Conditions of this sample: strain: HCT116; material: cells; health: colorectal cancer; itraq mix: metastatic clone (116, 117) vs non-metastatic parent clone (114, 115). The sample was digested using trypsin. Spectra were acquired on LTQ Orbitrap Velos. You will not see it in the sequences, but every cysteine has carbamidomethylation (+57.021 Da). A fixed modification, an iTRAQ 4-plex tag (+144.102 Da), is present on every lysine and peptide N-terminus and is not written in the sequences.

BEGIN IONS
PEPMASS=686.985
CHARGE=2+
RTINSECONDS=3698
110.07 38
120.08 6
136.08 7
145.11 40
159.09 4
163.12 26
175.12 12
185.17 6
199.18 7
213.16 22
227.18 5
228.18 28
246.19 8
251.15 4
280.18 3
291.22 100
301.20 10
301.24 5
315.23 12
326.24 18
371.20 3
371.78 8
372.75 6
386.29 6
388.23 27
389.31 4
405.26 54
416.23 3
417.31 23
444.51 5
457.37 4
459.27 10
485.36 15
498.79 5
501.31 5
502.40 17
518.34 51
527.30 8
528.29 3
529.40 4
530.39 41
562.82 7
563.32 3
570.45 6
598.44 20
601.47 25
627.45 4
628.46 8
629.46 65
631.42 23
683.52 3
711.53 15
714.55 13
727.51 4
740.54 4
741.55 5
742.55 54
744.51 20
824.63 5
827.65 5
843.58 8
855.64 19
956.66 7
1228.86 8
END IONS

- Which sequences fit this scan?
  KLVLILNK - high

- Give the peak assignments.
  y1 291.22
b3 629.46
y2 405.26
b4 742.55
y3 518.34
b2 530.39
cleaved tag 145.11
y2-NH3 388.23
a3 601.47
y4 631.42
b1 417.31
int. LV 213.16
y5 744.51
b5 855.64
int. LVL 326.24
a2 502.40
a4 714.55
y6 843.58
b4++ 371.78
int. LI-CO 199.18
y7 956.66
int. LV-CO 185.17
y3-NH3 501.31
int. LI 227.18
a1 389.31